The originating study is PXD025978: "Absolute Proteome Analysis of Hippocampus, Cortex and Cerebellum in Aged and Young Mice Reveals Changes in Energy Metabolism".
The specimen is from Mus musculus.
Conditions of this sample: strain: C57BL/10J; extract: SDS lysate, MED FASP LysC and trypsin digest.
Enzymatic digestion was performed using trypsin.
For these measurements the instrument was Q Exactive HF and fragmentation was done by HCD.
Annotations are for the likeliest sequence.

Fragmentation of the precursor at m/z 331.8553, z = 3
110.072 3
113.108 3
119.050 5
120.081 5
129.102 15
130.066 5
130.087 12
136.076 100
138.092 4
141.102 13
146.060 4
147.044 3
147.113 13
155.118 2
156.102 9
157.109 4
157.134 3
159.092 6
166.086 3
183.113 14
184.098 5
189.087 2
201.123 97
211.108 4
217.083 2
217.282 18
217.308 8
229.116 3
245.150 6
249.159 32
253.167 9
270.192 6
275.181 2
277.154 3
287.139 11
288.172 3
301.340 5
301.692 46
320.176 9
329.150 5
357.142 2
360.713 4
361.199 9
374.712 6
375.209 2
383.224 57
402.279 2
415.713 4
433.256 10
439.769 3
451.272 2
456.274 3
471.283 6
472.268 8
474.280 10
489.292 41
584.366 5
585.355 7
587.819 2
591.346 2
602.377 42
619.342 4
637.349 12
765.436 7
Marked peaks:
mz,ion
147.113,y1
489.292,y3
245.150,y3^2+
602.377,y4
301.692,y4^2+
765.436,y5
383.224,y5^2+
439.769,y6^2+
229.116,b2
129.102,y1-18
130.087,y1-17
471.283,y3-18
472.268,y3-17
584.366,y4-18
585.355,y4-17
374.712,y5-17^2+
211.108,b2-18
415.713,b6-17^2+
201.123,a2
249.159,int LY-28
270.192,int IR
277.154,int LY
433.256,int YIR
456.274,int IRW
136.076,Y immonium
159.092,W immonium
Top hit: DLYIRWK (98%)
Modified residues: none; Calculated mass: 992.5444 Da; Intensity explained: 72%; Cleavages seen: 5 of 6; Order not shown by the fragments: R5-W6